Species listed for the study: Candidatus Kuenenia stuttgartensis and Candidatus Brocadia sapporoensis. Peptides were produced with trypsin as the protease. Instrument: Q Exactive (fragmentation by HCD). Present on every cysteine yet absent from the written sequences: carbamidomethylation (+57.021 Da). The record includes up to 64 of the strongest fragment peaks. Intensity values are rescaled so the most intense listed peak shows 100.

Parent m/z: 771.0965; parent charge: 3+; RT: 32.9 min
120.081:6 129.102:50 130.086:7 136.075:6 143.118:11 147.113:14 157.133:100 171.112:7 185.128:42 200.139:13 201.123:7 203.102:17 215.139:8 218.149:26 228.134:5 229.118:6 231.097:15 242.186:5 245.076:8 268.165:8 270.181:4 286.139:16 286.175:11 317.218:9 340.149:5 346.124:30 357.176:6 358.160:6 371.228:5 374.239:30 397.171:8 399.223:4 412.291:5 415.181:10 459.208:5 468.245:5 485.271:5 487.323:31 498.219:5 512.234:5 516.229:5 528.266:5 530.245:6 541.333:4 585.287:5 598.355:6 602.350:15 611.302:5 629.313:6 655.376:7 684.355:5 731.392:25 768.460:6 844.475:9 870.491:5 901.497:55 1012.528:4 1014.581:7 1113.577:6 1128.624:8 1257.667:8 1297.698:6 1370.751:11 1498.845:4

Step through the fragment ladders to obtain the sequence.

The precursor at m/z 771.0965 with charge 3+ has a neutral mass of 2310.268 Da.

The y ions, taken from the C-terminus, build up from water plus a proton (19.018):
y1 147.113: +128.095 = K
y2 218.149: +71.036 = A
y3 317.218: +99.069 = V
y4 374.239: +57.021 = G
y5 487.323: +113.084 = L/I
y6 602.350: +115.027 = D
y7 731.392: +129.042 = E
y8 844.475: +113.083 = L/I
y9 901.497: +57.022 = G
y10 1014.581: +113.084 = L/I
y11 1128.624: +114.043 = N
y12 1257.667: +129.043 = E
y13 1370.751: +113.084 = L/I
y14 1498.845: +128.094 = K
Going from the last y ion to the whole peptide (MH+): 812.43 = a stretch of undetermined residues

From the N-terminus, the b series, with one proton (1.007) as its origin:
b2 185.128: +184.121 = perhaps A + L/I (order unknown)
b3 286.175: +101.047 = T
b5 530.245: +244.070 = perhaps D + E, or M(+15.99) + P (order unknown)
b? 1297.698: +767.453 = a stretch of undetermined residues

Joining the ladders at b 530.245 and y 1498.845: 283.19 = a stretch of undetermined residues

These steps get as far as <gap 184.121>T<gap 244.070><gap 283.19>KLENLGLEDLGVAK, leaving the gaps open. L stands for leucine or isoleucine, which have the same mass.

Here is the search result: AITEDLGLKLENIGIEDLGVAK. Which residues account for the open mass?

The gap of 184.121 is AI, calculated 184.121.
The gap of 244.070 is ED, calculated 244.070.
The gap of 283.19 is LGL, calculated 283.190.
Total: 2310.268 Da calculated, 2310.268 Da from the precursor.

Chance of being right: 99%
Assigned peaks: y1-H2O 129.102 | y1-NH3 130.086 | int(LG-CO) 143.118 | y1 147.113 | a2 157.133 | int(LG) 171.112 | b2 185.128 | y2-H2O 200.139 | y2-NH3 201.123 | int(TE-CO) 203.102 | int(IT) 215.139 | y2 218.149 | int(NI) 228.134 | int(DL) 229.118 | int(TE) 231.097 | int(LK) 242.186 | int(ED) 245.076 | b3-H2O 268.165 | int(LGV) 270.181 | int(DLG) 286.139 | b3 286.175 | y3 317.218 | int(EDL-H2O) 340.149 | int(TED) 346.124 | int(LEN) 357.176 | int(EDL) 358.160 | int(KLE) 371.228 | y4 374.239 | int(DLGL) 399.223 | int(LGLK) 412.291 | int(EDLG) 415.181 | int(ITED) 459.208 | int(KLEN) 485.271 | y5 487.323 | b5-H2O 512.234 | b5 530.245 | y6 602.350 | y7 731.392 | y8 844.475 | y9 901.497 | y10 1014.581 | y11 1128.624 | y12 1257.667 | b12 1297.698 | y13 1370.751 | y14 1498.845